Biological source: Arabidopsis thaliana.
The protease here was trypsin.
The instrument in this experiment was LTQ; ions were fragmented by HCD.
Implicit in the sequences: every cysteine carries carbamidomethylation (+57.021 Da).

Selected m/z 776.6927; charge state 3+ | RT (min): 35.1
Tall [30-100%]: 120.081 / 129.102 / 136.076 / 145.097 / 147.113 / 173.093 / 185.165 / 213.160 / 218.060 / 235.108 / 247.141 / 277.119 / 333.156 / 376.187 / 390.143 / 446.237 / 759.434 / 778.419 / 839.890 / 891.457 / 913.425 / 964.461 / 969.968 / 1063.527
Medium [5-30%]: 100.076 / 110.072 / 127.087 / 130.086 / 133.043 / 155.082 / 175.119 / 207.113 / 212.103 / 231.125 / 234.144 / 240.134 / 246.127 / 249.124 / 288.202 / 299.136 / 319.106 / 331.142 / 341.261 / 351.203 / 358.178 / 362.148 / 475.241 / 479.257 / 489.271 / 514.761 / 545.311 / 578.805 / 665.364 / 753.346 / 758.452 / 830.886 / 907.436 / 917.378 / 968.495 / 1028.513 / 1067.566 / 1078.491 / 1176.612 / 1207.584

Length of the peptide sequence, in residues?
The peptide is 21 residues long.

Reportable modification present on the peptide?
The answer is no.

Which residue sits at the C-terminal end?
Lysine, written K.

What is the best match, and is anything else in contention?
1. ATGCIFEYDDKHPEGSGIGFK [firm, 99%]

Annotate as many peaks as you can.
mz,ion
147.113,y1
351.203,y3
665.364,y7
891.457,y9
446.237,y9^2+
1028.513,y10
514.761,y10^2+
578.805,y11^2+
839.890,y15^2+
913.425,y16^2+
969.968,y17^2+
1078.491,y19^2+
173.093,b2
390.143,b4
129.102,y1-H2O
130.086,y1-NH3
830.886,y15-H2O^2+
155.082,b2-H2O
212.103,b3-H2O
145.097,a2
362.148,a4
319.106,internal-TGC
331.142,internal-GCI
110.072,imm H
120.081,imm F
133.043,imm C(cam)
136.076,imm Y